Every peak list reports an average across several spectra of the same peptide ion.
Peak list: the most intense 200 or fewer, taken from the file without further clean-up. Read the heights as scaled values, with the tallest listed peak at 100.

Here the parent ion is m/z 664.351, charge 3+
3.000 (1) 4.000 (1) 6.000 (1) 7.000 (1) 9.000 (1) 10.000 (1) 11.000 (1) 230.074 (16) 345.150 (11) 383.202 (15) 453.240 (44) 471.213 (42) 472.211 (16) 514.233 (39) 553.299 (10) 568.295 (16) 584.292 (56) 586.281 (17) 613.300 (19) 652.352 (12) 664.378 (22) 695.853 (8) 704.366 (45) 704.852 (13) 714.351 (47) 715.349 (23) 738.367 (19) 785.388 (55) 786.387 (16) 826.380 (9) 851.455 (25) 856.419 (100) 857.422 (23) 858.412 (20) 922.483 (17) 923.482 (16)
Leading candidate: NDIQIPGLANVAATVMNLH
Probability correct: 99%
Modified residues: none; Elemental formula: C86H143N25O27S; Monoisotopic mass: 1990.0306 Da; Intensity explained: 87%; Cleavages seen: 12 of 18; Residues the ladder does not order: N1-D2, I3-Q4, P6-G7, N10-V11, N17-H19
Peaks accounted for: 230.07 -> b2, 345.15 -> int. VMN, 383.20 -> y3, 453.24 -> int. PGLAN, 471.21 -> b4, 472.21 -> b4 isotope, 514.23 -> y4, 584.29 -> b5, 613.30 -> y5, 695.85 -> y14-NH3++, 704.37 -> y14++, 714.35 -> y6, 715.35 -> y6 isotope, 738.37 -> b7, 785.39 -> y7, 786.39 -> y7 isotope, 851.46 -> b8, 856.42 -> y8, 857.42 -> y8 isotope, 858.41 -> y8 2nd isotope, 922.48 -> b9, 923.48 -> b9 isotope

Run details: The specimen is from Zea mays. Fragmentation mode: CID.